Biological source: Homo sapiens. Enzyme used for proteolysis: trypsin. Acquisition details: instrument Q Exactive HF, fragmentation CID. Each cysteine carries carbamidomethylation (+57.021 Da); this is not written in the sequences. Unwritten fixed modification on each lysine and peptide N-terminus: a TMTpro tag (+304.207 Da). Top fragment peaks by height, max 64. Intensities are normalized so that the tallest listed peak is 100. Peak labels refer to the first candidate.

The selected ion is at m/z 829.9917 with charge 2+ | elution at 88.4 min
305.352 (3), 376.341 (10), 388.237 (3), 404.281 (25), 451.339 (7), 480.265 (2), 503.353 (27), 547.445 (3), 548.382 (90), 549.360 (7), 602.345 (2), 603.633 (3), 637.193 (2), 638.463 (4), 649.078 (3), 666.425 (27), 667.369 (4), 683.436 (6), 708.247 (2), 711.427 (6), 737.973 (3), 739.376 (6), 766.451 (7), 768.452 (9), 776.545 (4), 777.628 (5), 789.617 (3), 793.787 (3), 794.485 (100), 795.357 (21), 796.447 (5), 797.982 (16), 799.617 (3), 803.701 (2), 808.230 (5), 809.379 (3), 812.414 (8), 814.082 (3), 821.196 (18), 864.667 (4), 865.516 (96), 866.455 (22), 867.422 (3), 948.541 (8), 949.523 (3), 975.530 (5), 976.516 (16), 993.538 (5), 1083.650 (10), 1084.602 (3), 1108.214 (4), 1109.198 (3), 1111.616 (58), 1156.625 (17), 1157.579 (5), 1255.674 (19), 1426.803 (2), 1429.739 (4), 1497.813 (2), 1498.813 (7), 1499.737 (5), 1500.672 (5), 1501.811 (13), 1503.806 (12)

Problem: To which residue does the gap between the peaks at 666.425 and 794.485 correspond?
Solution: The interval measures 128.060 and matches glutamine (Q), residue mass 128.059.

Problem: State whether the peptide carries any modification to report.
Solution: Modifications to report: none.

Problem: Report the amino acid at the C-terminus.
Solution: K, that is, lysine.

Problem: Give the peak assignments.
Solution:
404.281  b1
503.353  b2
548.382  y2
666.425  b3
711.427  y3
768.452  y4
794.485  b4
865.516  y5
948.541  b6
976.516  y6-NH3
993.538  y6
1111.616  b7
1156.625  y7
1255.674  y8

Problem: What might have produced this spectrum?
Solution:
1) VVYQPGYPK - 99%

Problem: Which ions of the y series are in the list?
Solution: y2, y3, y4, y5, y6, y7 and y8.

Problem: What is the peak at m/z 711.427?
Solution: The m/z 711.427 peak is y3, meaning the last 3 residues (YPK), charge 1+.

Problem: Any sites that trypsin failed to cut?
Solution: Zero missed sites.

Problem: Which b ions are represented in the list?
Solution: b1, b2, b3, b4, b6 and b7.